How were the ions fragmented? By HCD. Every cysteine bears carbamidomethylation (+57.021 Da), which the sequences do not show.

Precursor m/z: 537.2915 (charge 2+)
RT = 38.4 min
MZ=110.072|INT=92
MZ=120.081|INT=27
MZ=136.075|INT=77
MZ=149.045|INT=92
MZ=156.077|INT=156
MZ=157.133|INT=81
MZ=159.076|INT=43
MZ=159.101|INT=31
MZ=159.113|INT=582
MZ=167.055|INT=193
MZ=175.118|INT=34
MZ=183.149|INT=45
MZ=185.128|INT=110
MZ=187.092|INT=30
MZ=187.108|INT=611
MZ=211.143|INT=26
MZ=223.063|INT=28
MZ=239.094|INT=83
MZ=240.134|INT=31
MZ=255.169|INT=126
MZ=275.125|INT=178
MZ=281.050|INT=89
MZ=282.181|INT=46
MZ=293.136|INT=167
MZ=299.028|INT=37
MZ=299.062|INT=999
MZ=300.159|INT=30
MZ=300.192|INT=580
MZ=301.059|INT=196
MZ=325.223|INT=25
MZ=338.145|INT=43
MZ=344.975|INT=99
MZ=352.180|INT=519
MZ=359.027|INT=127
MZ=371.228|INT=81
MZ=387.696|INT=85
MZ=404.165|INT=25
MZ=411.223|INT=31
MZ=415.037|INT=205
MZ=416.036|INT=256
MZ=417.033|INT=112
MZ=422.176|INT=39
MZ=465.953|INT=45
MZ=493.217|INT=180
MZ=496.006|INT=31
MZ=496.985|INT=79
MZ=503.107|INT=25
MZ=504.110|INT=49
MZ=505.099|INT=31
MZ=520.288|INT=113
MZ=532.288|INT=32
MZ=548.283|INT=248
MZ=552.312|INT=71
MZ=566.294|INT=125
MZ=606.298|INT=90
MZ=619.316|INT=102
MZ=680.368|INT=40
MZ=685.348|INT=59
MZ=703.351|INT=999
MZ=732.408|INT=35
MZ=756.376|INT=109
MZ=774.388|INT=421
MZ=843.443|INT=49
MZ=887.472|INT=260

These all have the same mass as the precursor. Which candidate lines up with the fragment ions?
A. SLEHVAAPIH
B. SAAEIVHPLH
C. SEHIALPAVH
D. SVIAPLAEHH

D, sequence SVIAPLAEHH.

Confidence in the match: confident, 99%
Peak labels:
110.072  H immonium
156.077  y1
157.133  int. IA-CO
159.113  a2
183.149  int. PL-CO
185.128  int. IA
187.108  b2
211.143  int. PL
275.125  y2-H2O
282.181  b3-H2O
293.136  y2
300.192  b3
338.145  int. AEH
352.180  y6(2+)
371.228  b4
387.696  y7(2+)
404.165  y3-H2O
411.223  int. PLAE
422.176  y3
493.217  y4
548.283  int. PLAEH
606.298  y5
685.348  y6-H2O
703.351  y6
756.376  y7-H2O
774.388  y7
887.472  y8